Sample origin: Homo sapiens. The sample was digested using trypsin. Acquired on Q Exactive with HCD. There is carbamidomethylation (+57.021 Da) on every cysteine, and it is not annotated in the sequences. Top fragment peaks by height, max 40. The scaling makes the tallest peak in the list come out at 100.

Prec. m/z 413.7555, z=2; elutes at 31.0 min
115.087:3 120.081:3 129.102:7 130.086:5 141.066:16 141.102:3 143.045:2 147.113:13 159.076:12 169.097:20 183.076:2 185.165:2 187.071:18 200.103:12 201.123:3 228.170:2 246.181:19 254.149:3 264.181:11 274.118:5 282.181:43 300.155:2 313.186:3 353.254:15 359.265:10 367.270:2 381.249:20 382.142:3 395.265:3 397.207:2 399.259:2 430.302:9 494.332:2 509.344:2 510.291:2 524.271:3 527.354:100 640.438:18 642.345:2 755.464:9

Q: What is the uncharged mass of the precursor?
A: Subtract 1.00728 from the m/z and multiply the result by 2: 825.496 Da.

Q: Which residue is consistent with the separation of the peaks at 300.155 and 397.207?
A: The observed gap, 97.052, agrees with the residue mass of proline (P), 97.053.

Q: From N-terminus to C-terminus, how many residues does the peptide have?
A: The peptide has 8 residues.

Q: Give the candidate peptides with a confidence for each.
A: ADIPALVK (confidence 99%)

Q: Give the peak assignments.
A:
m/z 147.113: y1+
m/z 246.181: y2+
m/z 359.265: y3+
m/z 430.302: y4+
m/z 527.354: y5+
m/z 264.181: y5++
m/z 640.438: y6+
m/z 755.464: y7+
m/z 187.071: b2+
m/z 300.155: b3+
m/z 397.207: b4+
m/z 129.102: y1-H2O+
m/z 130.086: y1-NH3+
m/z 228.170: y2-H2O+
m/z 159.076: a2+
m/z 141.102: int. PA-CO
m/z 169.097: int. PA
m/z 282.181: int. IPA
m/z 381.249: int. PALV
m/z 395.265: int. IPAL